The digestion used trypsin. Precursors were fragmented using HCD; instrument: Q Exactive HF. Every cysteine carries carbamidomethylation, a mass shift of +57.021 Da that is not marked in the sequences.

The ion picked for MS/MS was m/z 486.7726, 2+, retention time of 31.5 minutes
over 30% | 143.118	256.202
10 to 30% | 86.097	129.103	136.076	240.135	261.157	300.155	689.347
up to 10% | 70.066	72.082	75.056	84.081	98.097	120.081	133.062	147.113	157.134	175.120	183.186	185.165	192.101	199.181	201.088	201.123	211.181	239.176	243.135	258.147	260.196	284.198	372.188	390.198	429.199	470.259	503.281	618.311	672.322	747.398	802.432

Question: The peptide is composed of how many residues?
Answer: 10 residues in total.

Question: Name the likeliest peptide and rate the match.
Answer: IGIAGDDALK [confident, 98%]

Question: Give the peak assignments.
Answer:
m/z 147.113: y1
m/z 260.196: y2
m/z 618.311: y6
m/z 689.347: y7
m/z 802.432: y8
m/z 284.198: b3
m/z 129.103: y1-H2O
m/z 672.322: y7-NH3
m/z 143.118: a2
m/z 256.202: a3
m/z 300.155: internal DAL
m/z 84.081: K-NH3 immonium
m/z 86.097: L/I immonium

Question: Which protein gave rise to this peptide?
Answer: Major facilitator superfamily (MFS) profile domain-containing protein (VDGE_07141, A0A444S1L3), residues 291 to 300; it is shared, with other genes numbering 1.

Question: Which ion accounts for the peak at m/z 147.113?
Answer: m/z 147.113 = y1; the last residue (K), charge 1+.